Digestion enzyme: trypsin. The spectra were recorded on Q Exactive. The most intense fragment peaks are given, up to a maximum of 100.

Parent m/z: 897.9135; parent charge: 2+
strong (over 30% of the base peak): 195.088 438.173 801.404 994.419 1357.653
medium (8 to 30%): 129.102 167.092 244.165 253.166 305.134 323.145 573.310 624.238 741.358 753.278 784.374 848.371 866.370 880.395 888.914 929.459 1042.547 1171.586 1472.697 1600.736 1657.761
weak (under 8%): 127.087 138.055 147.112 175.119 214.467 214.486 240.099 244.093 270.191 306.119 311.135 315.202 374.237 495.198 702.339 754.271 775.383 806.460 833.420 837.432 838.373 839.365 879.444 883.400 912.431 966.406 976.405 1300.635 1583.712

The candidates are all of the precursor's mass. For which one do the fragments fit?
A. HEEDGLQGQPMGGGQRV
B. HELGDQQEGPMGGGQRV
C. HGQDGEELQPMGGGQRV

C, namely HGQDGEELQPMGGGQRV. Looking at matched b and y ions, we get 7 for A, 5 for B and 19 for C.

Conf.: 99%
Ion assignments: 573.31 [y6], 801.40 [y8], 929.46 [y9], 1042.55 [y10], 1171.59 [y11], 1300.64 [y12], 1357.65 [y13], 1472.70 [y14], 1600.74 [y15], 1657.76 [y16], 195.09 [b2], 323.15 [b3], 438.17 [b4], 495.20 [b5], 624.24 [b6], 753.28 [b7], 866.37 [b8], 994.42 [b9], 839.37 [b16++], 784.37 [y8-NH3], 912.43 [y9-NH3], 1583.71 [y15-NH3], 305.13 [b3-H2O], 306.12 [b3-NH3], 976.41 [b9-H2O], 167.09 [a2], 838.37 [a8], 888.91 [p-H2O++], 244.09 [internal QD]